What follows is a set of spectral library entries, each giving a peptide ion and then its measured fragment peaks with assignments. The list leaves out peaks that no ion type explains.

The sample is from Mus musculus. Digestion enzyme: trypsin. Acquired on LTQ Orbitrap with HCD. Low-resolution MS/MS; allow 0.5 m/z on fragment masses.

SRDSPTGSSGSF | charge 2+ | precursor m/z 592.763
120.08 50 "immonium F", 166.09 100 "y1", 216.18 12 "a2", 253.16 63 "y2",
292.19 20 "y3-18", 310.27 13 "y3", 379.25 15 "y4-18", 429.21 13 "b4-17",
446.28 25 "b4", 583.67 15 "p-18^2", 644.34 26 "b6", 701.27 12 "b7",
788.36 43 "b8", 789.43 10 "b8 iso1", 847.41 11 "a9", 875.54 36 "b9",
876.47 18 "b9 iso1", 904.41 13 "a10", 932.45 60 "b10", 933.42 29 "b10 iso1",
991.46 14 "a11", 1001.47 14 "b11-18", 1019.51 45 "b11", 1020.46 19 "b11 iso1"
Confidence: 0.99

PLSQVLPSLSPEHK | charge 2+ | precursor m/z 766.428
129.11 14 "y1-18", 147.05 6 "y1", 183.18 39 "a2", 211.14 28 "b2",
266.24 9 "y2-18", 280.15 7 "b3-18", 284.23 22 "y2", 298.23 18 "b3",
398.29 6 "a4", 408.20 12 "b4-18", 413.22 5 "y3", 426.29 40 "b4",
427.20 6 "b4 iso1", 492.26 6 "y4-18", 497.25 15 "a5", 507.24 6 "b5-18",
510.27 38 "y4", 511.31 5 "y4 iso1", 525.38 32 "b5", 526.30 9 "b5 iso1",
597.33 14 "y5", 598.17 4 "y5 iso1", 610.41 10 "a6", 620.46 6 "b6-18",
638.44 19 "b6", 710.41 7 "y6", 757.41 4 "p-18^2", 797.43 7 "y7",
876.47 7 "y8-18", 894.53 100 "y8", 895.54 33 "y8 iso1", 989.52 5 "y9-18",
1007.62 39 "y9", 1008.63 17 "y9 iso1", 1106.69 19 "y10", 1107.60 8 "y10 iso1",
1217.69 4 "y11-17", 1321.77 24 "y12", 1322.73 15 "y12 iso1", 1434.84 4 "y13"
Confidence: 0.99